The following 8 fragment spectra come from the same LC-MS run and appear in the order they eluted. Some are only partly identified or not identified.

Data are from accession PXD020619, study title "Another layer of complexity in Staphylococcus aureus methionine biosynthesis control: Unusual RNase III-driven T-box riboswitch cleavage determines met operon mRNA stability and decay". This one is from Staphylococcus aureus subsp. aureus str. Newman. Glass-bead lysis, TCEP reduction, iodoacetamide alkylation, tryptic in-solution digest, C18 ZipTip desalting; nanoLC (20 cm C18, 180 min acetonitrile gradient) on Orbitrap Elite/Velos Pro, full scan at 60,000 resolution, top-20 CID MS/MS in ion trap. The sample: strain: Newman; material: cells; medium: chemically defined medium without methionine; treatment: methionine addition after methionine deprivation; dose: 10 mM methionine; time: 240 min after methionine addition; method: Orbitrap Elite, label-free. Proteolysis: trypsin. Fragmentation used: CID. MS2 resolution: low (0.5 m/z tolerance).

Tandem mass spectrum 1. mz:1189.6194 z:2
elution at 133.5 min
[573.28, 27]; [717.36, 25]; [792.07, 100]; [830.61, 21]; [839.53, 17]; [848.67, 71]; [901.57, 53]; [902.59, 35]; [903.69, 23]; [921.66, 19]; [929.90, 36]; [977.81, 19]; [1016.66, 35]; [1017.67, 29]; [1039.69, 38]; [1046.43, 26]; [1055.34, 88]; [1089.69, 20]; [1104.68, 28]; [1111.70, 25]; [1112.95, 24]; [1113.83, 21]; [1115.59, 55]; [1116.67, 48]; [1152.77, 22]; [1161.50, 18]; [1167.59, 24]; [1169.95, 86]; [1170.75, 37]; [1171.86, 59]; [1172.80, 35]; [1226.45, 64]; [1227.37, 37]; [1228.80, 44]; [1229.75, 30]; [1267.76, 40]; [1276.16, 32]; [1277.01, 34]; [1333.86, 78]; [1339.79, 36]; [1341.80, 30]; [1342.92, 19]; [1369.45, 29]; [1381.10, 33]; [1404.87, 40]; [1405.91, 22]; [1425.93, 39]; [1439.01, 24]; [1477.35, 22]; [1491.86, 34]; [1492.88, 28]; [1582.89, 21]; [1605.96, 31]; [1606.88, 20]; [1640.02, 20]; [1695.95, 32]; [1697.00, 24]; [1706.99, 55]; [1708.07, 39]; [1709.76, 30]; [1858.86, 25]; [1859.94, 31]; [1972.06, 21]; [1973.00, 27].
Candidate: [Carbamidomethyl]-VLSTDVTNSHDINELYLFLK
Confidence: 0.60
Alternative assignments: something else [0.40]
Fragment assignments:
b14++	792.07
y18++	1055.34
b15++	848.67
y14+	1706.99
y11+	1404.87
y10+	1267.76
y14+ iso1	1708.07
y8+	1039.69
b12+	1339.79
y12+	1491.86
b15+	1695.95
b16+ iso1	1859.94
y13+	1605.96
y12+ iso1	1492.88
b17+ iso1	1973.00
b5+	573.28
b10+ or y19++	1111.70
b16+	1858.86
b15+ iso1	1697.00
y11+ iso1	1405.91
y9+	1152.77
b17+	1972.06
b14+	1582.89
y13+ iso1	1606.88

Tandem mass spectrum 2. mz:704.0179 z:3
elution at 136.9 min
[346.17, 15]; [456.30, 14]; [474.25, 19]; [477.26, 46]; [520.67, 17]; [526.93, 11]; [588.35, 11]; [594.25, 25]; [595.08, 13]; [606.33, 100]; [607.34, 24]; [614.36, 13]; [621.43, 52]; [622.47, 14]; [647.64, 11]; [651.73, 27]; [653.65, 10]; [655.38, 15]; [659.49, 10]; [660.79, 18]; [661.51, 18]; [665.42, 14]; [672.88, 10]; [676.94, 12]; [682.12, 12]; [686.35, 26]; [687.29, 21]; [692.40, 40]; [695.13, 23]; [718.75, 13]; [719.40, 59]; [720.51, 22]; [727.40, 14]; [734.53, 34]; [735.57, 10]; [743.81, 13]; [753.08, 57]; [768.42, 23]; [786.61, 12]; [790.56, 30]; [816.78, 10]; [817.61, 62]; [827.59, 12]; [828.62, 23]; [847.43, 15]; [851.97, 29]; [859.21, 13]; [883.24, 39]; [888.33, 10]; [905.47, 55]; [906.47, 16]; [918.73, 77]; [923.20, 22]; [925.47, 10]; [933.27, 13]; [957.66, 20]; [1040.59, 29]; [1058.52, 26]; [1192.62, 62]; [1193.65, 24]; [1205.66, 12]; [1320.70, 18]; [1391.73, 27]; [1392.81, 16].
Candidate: VN[Deamidated]QIGTLTETFDAIEMAQK
Confidence: 0.70
Alternative assignments: VNQ[Deamidated]IGTLTETFDAIEMAQK [0.25]
The site of the modification is ambiguous.
Fragment assignments (best match):
y5+	606.33
b17++	918.73
b15++	817.61
y6+	719.40
b14++	753.08
y8+	905.47
y4+	477.26
y12++	692.40
b16++	883.24
y7+ or y14-H2O++	790.56
b10-H2O+	1040.59
b13+	1391.73
b10+	1058.52
y5+ iso1	607.34
y6+ iso1	720.51
b9+	957.66
b12+	1320.70
b12++	660.79
y8+ iso1	906.47
b13+ iso1	1392.81
y3+	346.17
b7+	727.40
b4+	456.30
b6+	614.36
b11+	1205.66
y9++	526.93
y5-H2O+	588.35

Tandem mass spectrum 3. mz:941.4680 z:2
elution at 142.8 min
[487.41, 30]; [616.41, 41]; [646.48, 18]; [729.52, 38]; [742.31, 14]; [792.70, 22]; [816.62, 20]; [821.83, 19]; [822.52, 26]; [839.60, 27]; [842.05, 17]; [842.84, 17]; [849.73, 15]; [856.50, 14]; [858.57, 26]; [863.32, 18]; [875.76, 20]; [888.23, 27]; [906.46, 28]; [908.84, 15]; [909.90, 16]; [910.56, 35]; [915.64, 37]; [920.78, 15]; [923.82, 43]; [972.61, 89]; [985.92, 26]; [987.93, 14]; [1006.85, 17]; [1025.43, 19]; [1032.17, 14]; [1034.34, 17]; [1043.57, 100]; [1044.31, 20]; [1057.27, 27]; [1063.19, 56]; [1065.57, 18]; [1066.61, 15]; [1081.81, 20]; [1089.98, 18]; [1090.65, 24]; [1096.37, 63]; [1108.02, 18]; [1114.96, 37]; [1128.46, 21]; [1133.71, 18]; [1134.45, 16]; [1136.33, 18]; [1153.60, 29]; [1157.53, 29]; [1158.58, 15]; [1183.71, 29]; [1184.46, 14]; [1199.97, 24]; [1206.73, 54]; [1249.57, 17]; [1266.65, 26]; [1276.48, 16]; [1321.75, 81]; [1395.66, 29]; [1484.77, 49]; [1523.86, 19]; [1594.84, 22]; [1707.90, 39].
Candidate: AVNLYDYANQ[Deamidated]LEQALR
Confidence: 0.55
Alternative assignments: AVNLYDYAN[Deamidated]QLEQALR [0.45]
The site of the modification is ambiguous.
Fragment assignments (best match):
y9+	1043.57
y8+	972.61
y11+	1321.75
y10+	1206.73
y12+	1484.77
y5+	616.41
b15+	1707.90
y6+	729.52
b8+	910.56
y4+	487.41
b12+	1395.66
b10+	1153.60
b7+	839.60
y7+	858.57
b11+	1266.65
b7-NH3+	822.52
b14+	1594.84
b13+	1523.86
b11-NH3+	1249.57
y14++	856.50

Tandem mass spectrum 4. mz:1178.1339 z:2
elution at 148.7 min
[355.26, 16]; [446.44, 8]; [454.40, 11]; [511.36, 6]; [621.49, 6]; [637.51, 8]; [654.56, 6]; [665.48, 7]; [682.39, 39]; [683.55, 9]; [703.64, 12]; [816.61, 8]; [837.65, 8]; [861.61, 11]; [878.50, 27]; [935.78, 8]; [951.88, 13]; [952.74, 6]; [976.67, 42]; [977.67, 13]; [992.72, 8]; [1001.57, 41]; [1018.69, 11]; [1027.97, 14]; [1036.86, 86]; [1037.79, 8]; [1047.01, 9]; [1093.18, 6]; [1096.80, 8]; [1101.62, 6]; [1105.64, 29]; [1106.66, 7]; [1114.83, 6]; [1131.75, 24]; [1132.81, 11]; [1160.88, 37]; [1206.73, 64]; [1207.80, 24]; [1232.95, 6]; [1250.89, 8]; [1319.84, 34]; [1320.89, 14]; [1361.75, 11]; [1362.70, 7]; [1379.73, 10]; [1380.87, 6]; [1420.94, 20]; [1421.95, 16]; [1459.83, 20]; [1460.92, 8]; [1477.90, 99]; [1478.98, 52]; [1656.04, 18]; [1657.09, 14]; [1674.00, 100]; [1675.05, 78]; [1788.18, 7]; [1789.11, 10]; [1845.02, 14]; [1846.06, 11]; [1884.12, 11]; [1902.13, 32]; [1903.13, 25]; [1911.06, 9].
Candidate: [Carbamidomethyl]-ILAVGGNPVGTLTEC[Carbamidomethyl]LEQSIVK
Confidence: 0.85
Alternative assignments: something else [0.15]
Intensity explained: 85%
Bond coverage: 16 of 21
Fragment assignments:
y15+	1674.00
y13+	1477.90
y20++	1036.86
y15+ iso1	1675.05
y10+	1206.73
y13+ iso1	1478.98
y8+	976.67
b7+	682.39
y11+	1319.84
y18+	1902.13
y9+	1105.64
b9+	878.50
y18+ iso1	1903.13
b12-H2O+	1131.75
y10+ iso1	1207.80
y12+	1420.94
y13-H2O+	1459.83
y15-H2O+	1656.04
b3+	355.26
y12+ iso1	1421.95
y15-H2O+ iso1	1657.09
y17+	1845.02
y11+ iso1	1320.89
y8+ iso1	977.67
y18++	951.88
y6+	703.64
b11-H2O+	1018.69
b12-H2O+ iso1	1132.81
b9-NH3+	861.61
y17+ iso1	1846.06
y18-H2O+	1884.12
b4+	454.40
b14+	1379.73
y16+ iso1	1789.11
b7+ iso1	683.55
y4+	446.44
y7+	816.61
b13+	1250.89
b10+	935.78
y15++	837.65
b7-NH3+	665.48
y16+	1788.18
y9+ iso1	1106.66
y21++	1093.18
a7+	654.56
b5+	511.36
b13-H2O+	1232.95
b14+ iso1	1380.87

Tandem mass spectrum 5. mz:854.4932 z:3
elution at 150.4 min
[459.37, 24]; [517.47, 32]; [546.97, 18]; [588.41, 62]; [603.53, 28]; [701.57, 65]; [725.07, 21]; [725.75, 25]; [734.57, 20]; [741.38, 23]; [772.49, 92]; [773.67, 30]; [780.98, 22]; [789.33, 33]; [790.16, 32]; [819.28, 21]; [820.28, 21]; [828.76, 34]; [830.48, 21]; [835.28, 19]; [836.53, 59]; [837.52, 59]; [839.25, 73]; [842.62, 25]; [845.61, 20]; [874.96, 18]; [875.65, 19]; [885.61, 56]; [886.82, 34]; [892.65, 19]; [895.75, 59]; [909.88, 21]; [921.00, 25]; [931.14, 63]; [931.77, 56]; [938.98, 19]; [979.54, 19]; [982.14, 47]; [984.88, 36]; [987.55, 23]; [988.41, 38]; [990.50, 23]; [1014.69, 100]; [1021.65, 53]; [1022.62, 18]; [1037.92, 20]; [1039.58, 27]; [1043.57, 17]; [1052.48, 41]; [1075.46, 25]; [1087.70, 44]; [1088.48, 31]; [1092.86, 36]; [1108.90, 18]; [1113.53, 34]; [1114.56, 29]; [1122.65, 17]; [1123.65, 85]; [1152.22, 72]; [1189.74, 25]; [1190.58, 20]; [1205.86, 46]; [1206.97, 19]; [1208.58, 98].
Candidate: [Delta:H(2)C(2)]-KVVQDQIALAINEEVLALEAAGIK
Confidence: 0.45
Alternative assignments: something else [0.55]
Fragment assignments:
b23++	1208.58
y8+	772.49
b15++	839.25
y7+	701.57
b17++	931.14
y6+	588.41
b16++	895.75
y9+	885.61
b9+	1021.65
b11+	1205.86
b20++	1087.70
b19++	1052.48
y10+	984.88
b10+	1092.86
y11+	1113.53
b14++	789.33
y8+ iso1	773.67
y11+ iso1	1114.56
b11++	603.53
y5+	459.37
b18++	987.55
b13++	725.07
b11+ iso1	1206.97
b10++	546.97
b9+ iso1	1022.62

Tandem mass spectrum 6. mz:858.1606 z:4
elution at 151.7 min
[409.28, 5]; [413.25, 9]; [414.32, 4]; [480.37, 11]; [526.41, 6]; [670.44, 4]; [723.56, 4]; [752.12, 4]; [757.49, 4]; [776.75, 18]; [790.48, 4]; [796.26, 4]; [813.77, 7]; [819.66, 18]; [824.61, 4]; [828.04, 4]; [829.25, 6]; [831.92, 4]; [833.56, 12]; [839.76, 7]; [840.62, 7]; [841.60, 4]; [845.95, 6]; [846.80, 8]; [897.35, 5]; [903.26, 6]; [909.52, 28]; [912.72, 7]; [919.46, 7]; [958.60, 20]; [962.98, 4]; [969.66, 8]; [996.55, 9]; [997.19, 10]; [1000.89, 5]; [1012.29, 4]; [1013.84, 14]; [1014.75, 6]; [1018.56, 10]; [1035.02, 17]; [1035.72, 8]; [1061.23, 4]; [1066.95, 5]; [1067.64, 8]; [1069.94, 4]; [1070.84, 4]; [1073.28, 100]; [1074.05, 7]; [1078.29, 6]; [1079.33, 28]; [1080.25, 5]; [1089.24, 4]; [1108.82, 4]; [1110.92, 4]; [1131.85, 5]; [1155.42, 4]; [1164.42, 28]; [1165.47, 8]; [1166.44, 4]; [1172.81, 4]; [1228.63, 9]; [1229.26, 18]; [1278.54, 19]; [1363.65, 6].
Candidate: VLNDDFGLVEGLMTTIHAYTGDQNTQDAPHR picked at isotope +1
Confidence: 0.50
Alternative assignments: VLNDDFGLVEGLMTTIHAYTGDQN[Deamidated]TQDAPHR [0.20]; VLNDDFGLVEGLMTTIHAYTGDQ[Deamidated]NTQDAPHR [0.10]; something else [0.20]
Fragment assignments (best match):
y29+++	1073.28
y25+++	909.52
y19++	1079.33
y21++ or y10-NH3+	1164.42
y23++	1278.54
y22+++	819.66
y21+++	776.75
y28+++	1035.02
y18++	1013.84
y4+	480.37
y22++	1228.63
y27+++	996.55
y16++	912.72
y3+	409.28
y17++	962.98

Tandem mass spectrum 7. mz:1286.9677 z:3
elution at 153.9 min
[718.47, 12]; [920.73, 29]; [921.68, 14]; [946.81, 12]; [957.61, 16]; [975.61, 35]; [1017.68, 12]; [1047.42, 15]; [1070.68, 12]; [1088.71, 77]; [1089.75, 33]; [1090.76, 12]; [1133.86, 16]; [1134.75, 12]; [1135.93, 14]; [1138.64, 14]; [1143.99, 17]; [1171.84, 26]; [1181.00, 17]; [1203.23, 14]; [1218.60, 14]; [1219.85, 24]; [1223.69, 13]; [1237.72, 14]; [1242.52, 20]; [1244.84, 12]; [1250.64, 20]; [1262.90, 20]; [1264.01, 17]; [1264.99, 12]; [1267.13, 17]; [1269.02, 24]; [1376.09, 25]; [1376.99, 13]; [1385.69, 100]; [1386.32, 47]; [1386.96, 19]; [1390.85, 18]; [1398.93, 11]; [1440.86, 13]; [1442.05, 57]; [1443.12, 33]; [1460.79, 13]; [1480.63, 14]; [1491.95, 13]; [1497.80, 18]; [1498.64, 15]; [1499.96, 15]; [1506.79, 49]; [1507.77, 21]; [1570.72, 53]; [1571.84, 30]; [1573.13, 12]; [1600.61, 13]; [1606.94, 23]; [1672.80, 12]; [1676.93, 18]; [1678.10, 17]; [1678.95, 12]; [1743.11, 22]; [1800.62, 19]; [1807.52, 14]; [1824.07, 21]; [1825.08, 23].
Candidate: AFAEEAVKEIPDASISFEVFADDLETMEKEAAILK picked at isotope +2
Confidence: 0.85
Alternative assignments: something else [0.15]
Intensity explained: 37%
Bond coverage: 9 of 34
Fragment assignments:
b10+	1088.71
y26++	1442.05
y28++	1570.72
b9+	975.61
b10+ iso1	1089.75
y16+ iso1	1825.08
b32++	1743.11
y16+	1824.07
y11+	1262.90
y15+	1676.93
y20++	1143.99
y15+ iso1	1678.10
y11+ iso1	1264.01
b9-H2O+	957.61
y10+	1133.86
b14-H2O+	1440.86
b19++ or y18-H2O++	1017.68
b10-H2O+	1070.68
b7+	718.47
y10+ iso1	1134.75
y11-H2O+	1244.84

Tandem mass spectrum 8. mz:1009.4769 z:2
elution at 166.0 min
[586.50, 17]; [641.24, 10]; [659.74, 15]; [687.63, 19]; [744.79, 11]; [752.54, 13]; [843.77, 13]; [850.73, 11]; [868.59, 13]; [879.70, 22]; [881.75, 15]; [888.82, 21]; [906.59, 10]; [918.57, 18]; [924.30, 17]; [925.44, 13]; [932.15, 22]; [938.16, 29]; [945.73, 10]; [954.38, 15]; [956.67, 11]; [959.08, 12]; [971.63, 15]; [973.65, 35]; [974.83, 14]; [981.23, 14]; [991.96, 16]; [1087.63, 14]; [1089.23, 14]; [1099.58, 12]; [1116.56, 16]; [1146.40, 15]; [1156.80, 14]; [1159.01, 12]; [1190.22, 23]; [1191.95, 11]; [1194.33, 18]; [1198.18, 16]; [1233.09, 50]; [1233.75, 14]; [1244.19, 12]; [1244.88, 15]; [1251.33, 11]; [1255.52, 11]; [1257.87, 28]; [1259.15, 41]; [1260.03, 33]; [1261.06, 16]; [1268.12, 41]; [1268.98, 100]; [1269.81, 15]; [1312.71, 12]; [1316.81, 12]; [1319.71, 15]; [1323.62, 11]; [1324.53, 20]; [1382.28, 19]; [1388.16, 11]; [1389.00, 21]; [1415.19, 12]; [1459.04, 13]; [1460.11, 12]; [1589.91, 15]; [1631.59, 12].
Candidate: VAAWYDN[Deamidated]EMSYTAQLVR
Confidence: 0.15
Alternative assignments: VAAWYDNEMSYTAQLVR picked at isotope +1 [0.10]; something else [0.75]
A deamidated peptide is hard to tell from a heavier isotope of the unmodified one.
Fragment assignments (best match):
y6+	687.63
y5+	586.50
y11+	1312.71
b14+	1631.59
y7+	850.73